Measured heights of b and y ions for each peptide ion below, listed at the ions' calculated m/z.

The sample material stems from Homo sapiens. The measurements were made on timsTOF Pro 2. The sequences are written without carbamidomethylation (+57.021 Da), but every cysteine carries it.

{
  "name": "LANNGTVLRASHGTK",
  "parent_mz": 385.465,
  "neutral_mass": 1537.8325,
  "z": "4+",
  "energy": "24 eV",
  "peak_list": [[305.182, 34, "y3"], [435.251, 45, "y8^2+"], [442.241, 53, "y4"], [470.236, 33, "b5"], [484.785, 100, "y9^2+"], [529.273, 56, "y5"], [535.309, 65, "y10^2+"], [563.820, 58, "y11^2+"], [600.310, 20, "y6"], [620.841, 70, "y12^2+"], [677.863, 49, "y13^2+"], [756.411, 24, "y7"], [869.495, 31, "y8"]]
}

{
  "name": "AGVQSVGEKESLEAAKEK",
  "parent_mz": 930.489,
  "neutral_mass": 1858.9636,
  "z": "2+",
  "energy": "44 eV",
  "peak_list": [[404.250, 64, "y3"], [443.225, 68, "b5"], [542.293, 98, "b6"], [546.325, 100, "y5"], [788.451, 79, "y7"], [856.452, 93, "b9"], [875.483, 46, "y8"], [985.495, 50, "b10"], [1004.526, 50, "y9"], [1132.621, 72, "y10"], [1261.663, 62, "y11"], [1314.654, 52, "b13"], [1318.685, 66, "y12"], [1385.691, 46, "b14"], [1417.753, 40, "y13"], [1504.785, 57, "y14"]]
}

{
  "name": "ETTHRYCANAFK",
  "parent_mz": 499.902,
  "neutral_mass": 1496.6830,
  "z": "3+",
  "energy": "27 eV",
  "peak_list": [[240.134, 55, "y4^2+"], [294.181, 65, "y2"], [365.218, 70, "y3"], [437.200, 73, "y7^2+"], [469.204, 63, "b4"], [479.261, 65, "y4"], [510.222, 53, "b8^2+"], [550.298, 14, "y5"], [567.243, 65, "b9^2+"], [583.780, 79, "y9^2+"], [602.762, 38, "b10^2+"], [625.305, 71, "b5"], [634.304, 100, "y10^2+"], [710.329, 65, "y6"], [873.392, 43, "y7"], [1019.436, 52, "b8"]]
}

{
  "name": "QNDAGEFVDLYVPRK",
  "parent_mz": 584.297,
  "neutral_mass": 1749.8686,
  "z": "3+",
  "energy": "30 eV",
  "peak_list": [[303.214, 52, "y2"], [400.267, 94, "y3"], [445.758, 68, "y7^2+"], [499.335, 65, "y4"], [661.859, 51, "y11^2+"], [662.398, 85, "y5"], [697.377, 100, "y12^2+"], [754.891, 63, "y13^2+"], [762.305, 27, "b7"], [775.482, 99, "y6"], [890.509, 68, "y7"], [989.578, 53, "y8"], [1136.646, 21, "y9"]]
}

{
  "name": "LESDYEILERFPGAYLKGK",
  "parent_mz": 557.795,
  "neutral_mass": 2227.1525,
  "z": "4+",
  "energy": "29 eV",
  "peak_list": [[243.134, 61, "b2"], [332.229, 53, "y3"], [340.211, 53, "y6^2+"], [445.193, 47, "b4"], [445.313, 48, "y4"], [568.832, 66, "y10^2+"], [608.256, 24, "b5"], [608.377, 22, "y5"], [633.354, 100, "y11^2+"], [679.414, 42, "y6"], [689.896, 54, "y12^2+"], [736.435, 25, "y7"], [737.299, 25, "b6"], [746.438, 51, "y13^2+"], [746.870, 45, "b12^2+"], [810.899, 50, "b14^2+"], [810.959, 58, "y14^2+"], [833.488, 56, "y8"], [850.383, 33, "b7"], [892.491, 54, "y15^2+"], [950.004, 38, "y16^2+"], [980.556, 15, "y9"], [1041.531, 19, "b18^2+"], [1248.611, 31, "b10"], [1378.784, 35, "y12"]]
}

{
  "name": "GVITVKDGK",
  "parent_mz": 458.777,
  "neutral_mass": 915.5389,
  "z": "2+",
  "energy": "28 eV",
  "peak_list": [[204.134, 12, "y2"], [319.161, 17, "y3"], [371.229, 12, "b4"], [447.256, 22, "y4"], [470.297, 10, "b5"], [546.325, 15, "y5"], [647.372, 100, "y6"], [713.419, 7, "b7"], [760.456, 34, "y7"], [770.441, 7, "b8"]]
}

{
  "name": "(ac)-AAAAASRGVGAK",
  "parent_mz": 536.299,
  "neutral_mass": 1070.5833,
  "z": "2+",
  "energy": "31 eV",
  "peak_list": [[256.129, 12, "b3"], [275.171, 17, "y3"], [327.166, 24, "b4"], [398.203, 11, "b5"], [431.261, 18, "y5"], [485.235, 9, "b6"], [587.362, 20, "y6"], [641.337, 10, "b7"], [674.394, 29, "y7"], [698.358, 18, "b8"], [745.432, 74, "y8"], [797.426, 16, "b9"], [816.469, 100, "y9"], [854.448, 11, "b10"], [887.506, 31, "y10"], [925.485, 24, "b11"], [958.543, 13, "y11"]]
}

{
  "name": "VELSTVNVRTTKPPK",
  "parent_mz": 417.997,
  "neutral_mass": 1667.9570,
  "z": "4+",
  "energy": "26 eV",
  "peak_list": [[244.166, 46, "y2"], [341.218, 28, "y3"], [520.814, 59, "y9^2+"], [570.348, 39, "y10^2+"], [570.361, 43, "y5"], [620.872, 44, "y11^2+"], [664.388, 100, "y12^2+"], [664.880, 40, "b12^2+"], [842.462, 33, "b8"], [1040.621, 36, "y9"]]
}

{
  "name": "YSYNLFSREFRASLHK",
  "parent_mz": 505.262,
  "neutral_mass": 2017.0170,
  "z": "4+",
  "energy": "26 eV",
  "peak_list": [[494.272, 100, "y8^2+"], [572.323, 6, "y9^2+"], [580.772, 88, "b9^2+"], [615.839, 63, "y10^2+"], [689.373, 71, "y11^2+"], [745.915, 59, "y12^2+"], [802.936, 90, "y13^2+"], [867.934, 73, "b14^2+"], [987.537, 49, "y8"]]
}